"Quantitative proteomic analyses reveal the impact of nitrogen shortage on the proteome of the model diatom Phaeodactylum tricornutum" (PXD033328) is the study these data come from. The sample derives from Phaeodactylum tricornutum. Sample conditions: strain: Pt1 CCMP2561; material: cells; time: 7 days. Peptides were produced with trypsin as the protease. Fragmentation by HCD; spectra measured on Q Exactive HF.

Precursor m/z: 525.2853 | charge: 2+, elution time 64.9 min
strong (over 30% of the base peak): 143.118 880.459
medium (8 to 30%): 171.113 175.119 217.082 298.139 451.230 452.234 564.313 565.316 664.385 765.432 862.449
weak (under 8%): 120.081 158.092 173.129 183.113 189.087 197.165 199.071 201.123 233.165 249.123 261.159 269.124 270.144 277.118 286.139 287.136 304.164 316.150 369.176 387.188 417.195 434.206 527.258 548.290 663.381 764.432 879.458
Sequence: GIDTVLFER - 99%
Modified residues: none
Precursor mass error: +0.7 ppm
Protein: FAD-binding domain-containing protein (PTTT1_LOCUS1494, A0A8J9WYH3)
Protein positions: 63-71
Protein's organism: Phaeodactylum tricornutum
Neutral mass: 1048.556 Da
Order not fixed by the main ion series: G1-I2
Fragment annotation: 120.081 (F immonium); 143.118 (a(2)); 158.092 (y(1)-NH3); 171.113 (b(2)); 173.129 (internal TV-CO); 175.119 (y(1)); 183.113 (internal TV-H2O); 189.087 (internal DT-CO); 199.071 (internal DT-H2O); 201.123 (internal TV); 217.082 (internal DT); 233.165 (internal LF-CO); 249.123 (internal FE-CO); 261.159 (internal LF); 277.118 (internal FE); 286.139 (b(3)); 287.136 (y(2)-NH3); 298.139 (internal DTV-H2O); 304.164 (y(2)); 316.150 (internal DTV); 369.176 (b(4)-H2O); 387.188 (b(4)); 434.206 (y(3)-NH3); 451.230 (y(3)); 564.313 (y(4)); 663.381 (y(5)); 764.432 (y(6)); 879.458 (y(7))